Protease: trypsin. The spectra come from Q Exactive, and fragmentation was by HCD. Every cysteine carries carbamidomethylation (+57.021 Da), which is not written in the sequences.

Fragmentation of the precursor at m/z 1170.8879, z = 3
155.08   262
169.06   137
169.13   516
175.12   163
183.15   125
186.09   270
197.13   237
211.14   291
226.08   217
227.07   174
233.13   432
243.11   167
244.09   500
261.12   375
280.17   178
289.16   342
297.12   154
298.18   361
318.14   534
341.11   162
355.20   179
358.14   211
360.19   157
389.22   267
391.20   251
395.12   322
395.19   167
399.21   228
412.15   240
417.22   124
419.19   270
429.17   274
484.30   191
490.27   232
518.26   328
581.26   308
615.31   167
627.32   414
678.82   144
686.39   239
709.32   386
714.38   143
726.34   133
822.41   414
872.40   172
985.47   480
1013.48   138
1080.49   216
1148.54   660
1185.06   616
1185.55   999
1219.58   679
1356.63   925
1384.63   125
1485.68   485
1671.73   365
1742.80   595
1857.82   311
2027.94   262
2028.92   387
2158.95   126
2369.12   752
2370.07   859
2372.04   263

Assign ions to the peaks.
y1 175.12 | y2 289.16 | y4 581.26 | y5 709.32 | y6 822.41 | y7 985.47 | y8 1148.54 | y9 1219.58 | y10 1356.63 | y10^2 678.82 | y11 1485.68 | y12 1671.73 | y13 1742.80 | y14 1857.82 | y16 2027.94 | y17 2158.95 | y19 2369.12 | y19^2 1185.06 | b2 186.09 | b4 429.17 | b7 726.34 | y23-NH3^2 1384.63 | b2-NH3 169.06 | b3-NH3 297.12 | b4-NH3 412.15 | int GP 155.08 | int PV-CO 169.13 | int PL-CO 183.15 | int PV 197.13 | int PL 211.14 | int PY-CO 233.13 | int NQ 243.11 | int QD 244.09 | int PY 261.12 | int PVT-H2O 280.17 | int PVT 298.18 | int GPY 318.14 | int PVTG 355.20 | int NQD 358.14 | int PYV 360.19 | int PLMG 399.21 | int GPYV 417.22 | int TGPY 419.19 | int PVTGPY 615.31 | int PLMGID 627.32 | y19^2 13C 1185.55

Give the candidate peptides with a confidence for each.
ANQDPVTGPYVPLMGIDAWEHAYYLQYENR
Conf.: near certain, 99%
Other contenders: nothing close

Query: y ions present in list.
y1, y2, y4, y5, y6, y7, y8, y9, y10, y11, y12, y13, y14, y16, y17 and y19.